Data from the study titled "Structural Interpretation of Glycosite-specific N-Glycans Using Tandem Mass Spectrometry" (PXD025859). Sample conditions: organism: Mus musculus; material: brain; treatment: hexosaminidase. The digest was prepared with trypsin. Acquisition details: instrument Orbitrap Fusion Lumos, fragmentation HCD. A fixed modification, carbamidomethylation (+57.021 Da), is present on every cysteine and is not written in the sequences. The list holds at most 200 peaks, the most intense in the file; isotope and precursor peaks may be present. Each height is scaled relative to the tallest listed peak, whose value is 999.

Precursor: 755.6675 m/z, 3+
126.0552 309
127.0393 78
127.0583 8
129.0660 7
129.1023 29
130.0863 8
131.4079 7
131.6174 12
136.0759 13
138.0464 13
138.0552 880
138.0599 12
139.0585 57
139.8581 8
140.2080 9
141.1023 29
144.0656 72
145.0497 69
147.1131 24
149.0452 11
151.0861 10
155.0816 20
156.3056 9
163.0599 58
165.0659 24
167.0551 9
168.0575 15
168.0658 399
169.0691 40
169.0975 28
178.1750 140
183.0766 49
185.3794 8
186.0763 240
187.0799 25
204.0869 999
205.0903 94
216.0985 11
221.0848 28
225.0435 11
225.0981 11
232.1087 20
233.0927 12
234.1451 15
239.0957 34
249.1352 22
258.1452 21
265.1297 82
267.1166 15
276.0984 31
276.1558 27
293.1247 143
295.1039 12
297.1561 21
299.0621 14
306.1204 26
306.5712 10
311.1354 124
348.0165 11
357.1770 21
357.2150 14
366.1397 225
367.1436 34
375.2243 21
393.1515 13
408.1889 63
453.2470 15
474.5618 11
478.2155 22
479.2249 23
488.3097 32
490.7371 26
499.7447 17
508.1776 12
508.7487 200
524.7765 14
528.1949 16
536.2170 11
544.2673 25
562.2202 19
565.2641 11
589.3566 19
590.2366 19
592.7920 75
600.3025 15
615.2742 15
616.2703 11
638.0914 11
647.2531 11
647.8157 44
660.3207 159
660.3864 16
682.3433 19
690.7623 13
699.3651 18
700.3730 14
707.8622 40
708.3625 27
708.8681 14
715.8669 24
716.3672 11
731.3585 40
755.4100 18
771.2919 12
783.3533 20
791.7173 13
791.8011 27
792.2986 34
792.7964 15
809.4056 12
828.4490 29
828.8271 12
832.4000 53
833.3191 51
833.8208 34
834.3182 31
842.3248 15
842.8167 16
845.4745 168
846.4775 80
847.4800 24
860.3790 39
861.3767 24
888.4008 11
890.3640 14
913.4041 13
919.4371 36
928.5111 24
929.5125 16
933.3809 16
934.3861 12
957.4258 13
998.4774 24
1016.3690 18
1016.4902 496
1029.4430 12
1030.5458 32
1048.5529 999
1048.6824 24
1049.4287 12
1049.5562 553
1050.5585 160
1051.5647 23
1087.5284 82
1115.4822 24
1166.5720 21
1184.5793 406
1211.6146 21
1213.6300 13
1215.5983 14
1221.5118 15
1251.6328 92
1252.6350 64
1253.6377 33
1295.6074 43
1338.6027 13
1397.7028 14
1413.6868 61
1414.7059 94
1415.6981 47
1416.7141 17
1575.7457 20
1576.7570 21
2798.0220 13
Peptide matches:
#1 AN(HexNAc3Hex5)ATIEVK (90%)
Molecular formula: C90H153N13O53
Mass error: +5.7 ppm
Matched intensity: 54%
Backbone bonds with an ion: 6 of 7
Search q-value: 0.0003
Precursor neutral mass: 2263.981 Da
Order not shown by the fragments: A1-N2
Ions assigned: 147.1131 is y1, 375.2243 is y3, 488.3097 is y4, 589.3566 is y5, 660.3864 is y6, 600.3025 is b6, 699.3651 is b7, 129.1023 is y1-H2O, 357.2150 is y3-H2O, 453.2470 is b5-H2O, 682.3433 is b7-NH3, 138.0552 is ox HexNAc fragment, 144.0656 is ox HexNAc fragment, 168.0658 is ox HexNAc-2H2O, 186.0763 is ox HexNAc-H2O, 204.0869 is ox HexNAc, 366.1397 is ox HexHexNAc, 524.7765 is Y1++, 528.1949 is ox Hex2HexNAc, 845.4745 is Y0, 1048.5529 is Y1, 1251.6328 is Y2, 1413.6868 is Y3, 1575.7457 is Y4, 139.0585 is ox HexNAc fragment iso1, 169.0691 is ox HexNAc-2H2O iso1, 187.0799 is ox HexNAc-H2O iso1, 205.0903 is ox HexNAc iso1, 367.1436 is ox HexHexNAc iso1, 700.3730 is b7 iso1, 846.4775 is Y0 iso1, 847.4800 is Y0 iso2, 1049.5562 is Y1 iso1, 1050.5585 is Y1 iso2, 1051.5647 is Y1 iso3, 1252.6350 is Y2 iso1, 1253.6377 is Y2 iso2, 1576.7570 is Y4 iso1